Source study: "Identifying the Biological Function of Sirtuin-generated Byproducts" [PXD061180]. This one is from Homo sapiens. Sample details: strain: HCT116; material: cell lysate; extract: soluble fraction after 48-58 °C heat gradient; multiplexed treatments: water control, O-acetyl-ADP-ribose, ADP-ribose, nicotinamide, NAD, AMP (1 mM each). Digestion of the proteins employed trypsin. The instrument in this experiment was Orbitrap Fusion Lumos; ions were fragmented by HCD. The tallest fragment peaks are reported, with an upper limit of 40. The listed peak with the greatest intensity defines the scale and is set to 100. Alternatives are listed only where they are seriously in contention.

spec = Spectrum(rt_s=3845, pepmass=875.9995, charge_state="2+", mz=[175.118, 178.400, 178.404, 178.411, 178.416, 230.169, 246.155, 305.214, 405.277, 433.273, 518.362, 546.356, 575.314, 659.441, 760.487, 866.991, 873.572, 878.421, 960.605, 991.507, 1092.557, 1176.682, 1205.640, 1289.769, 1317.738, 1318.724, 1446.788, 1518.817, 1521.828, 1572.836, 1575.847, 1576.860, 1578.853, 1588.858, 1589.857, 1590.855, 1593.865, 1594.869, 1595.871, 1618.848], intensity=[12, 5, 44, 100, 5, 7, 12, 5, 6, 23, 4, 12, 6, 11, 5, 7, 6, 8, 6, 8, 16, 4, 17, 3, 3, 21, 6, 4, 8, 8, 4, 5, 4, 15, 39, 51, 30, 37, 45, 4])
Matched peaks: {"175.118": "y1", "246.155": "y2", "575.314": "y5", "878.421": "y8", "991.507": "y9", "1092.557": "y10", "1205.640": "y11", "1318.724": "y12", "433.273": "b1", "546.356": "b2", "659.441": "b3", "760.487": "b4", "873.572": "b5", "960.605": "b6", "1176.682": "b8", "1289.769": "b9", "1576.860": "b12", "405.277": "a1", "518.362": "a2", "866.991": "p-18^2+", "305.214": "cleaved tag"}
Candidate: (+304.21)-QLLTLSSELSQ(+0.98)AR
Probability: 98%
Alternative assignments: n/a
Calculated monoisotopic mass: 1749.9797 Da; Matched intensity: 32%; Bond coverage: 10 of 12; Protein match: Ezrin (EZR, P15311); Protein positions: 530-542; Neutral mass: 1749.984 Da; Order not fixed by the main ion series: S7-E8, S10-Q11